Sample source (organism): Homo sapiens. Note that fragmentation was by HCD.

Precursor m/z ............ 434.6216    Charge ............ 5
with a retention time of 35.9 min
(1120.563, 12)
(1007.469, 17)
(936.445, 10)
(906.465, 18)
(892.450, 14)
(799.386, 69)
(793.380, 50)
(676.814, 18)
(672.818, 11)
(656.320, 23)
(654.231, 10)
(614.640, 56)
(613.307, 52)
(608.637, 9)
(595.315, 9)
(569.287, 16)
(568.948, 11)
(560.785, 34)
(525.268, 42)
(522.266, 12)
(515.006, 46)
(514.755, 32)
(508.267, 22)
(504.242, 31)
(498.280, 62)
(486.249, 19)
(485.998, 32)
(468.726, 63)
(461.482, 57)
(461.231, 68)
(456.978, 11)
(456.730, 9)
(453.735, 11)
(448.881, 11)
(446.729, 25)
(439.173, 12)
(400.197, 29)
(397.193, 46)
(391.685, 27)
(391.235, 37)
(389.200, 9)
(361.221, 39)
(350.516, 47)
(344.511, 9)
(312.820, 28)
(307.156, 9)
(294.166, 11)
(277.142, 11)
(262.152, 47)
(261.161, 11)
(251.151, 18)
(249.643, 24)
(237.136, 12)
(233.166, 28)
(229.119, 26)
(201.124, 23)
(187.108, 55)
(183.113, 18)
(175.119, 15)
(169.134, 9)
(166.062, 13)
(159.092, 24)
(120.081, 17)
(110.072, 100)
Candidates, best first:
1. LDVHRPVGMDIHWDHVSR | confident, 99%
Elemental formula: C95H145N31O26S; Precursor error: +0.8 ppm; Bonds covered: 12 of 17; Source protein: Carbohydrate sulfotransferase 8 (CHST8, Q9H2A9); Taxon: Homo sapiens; Observed mass: 2168.072 Da
Peak labels: y1 175.119; y2 262.152; y3 361.221; y4 498.280; y4 2+ 249.643; y5 613.307; y5 2+ 307.156; y6 799.386; y6 2+ 400.197; y7 936.445; y7 2+ 468.726; y7 3+ 312.820; y8 2+ 525.268; y8 3+ 350.516; y11 2+ 676.814; y14 3+ 568.948; y15 3+ 614.640; b2 229.119; b10 1120.563; b10 2+ 560.785; y6-NH3 2+ 391.685; a2 201.124; int(VS) 187.108; int(VH) 237.136; int(IH) 251.151; int(HR) 294.166; int(HWD) 439.173; int(DVHR) 508.267; imm(H) 110.072; imm(W) 159.092; y14 3+ 13C 569.287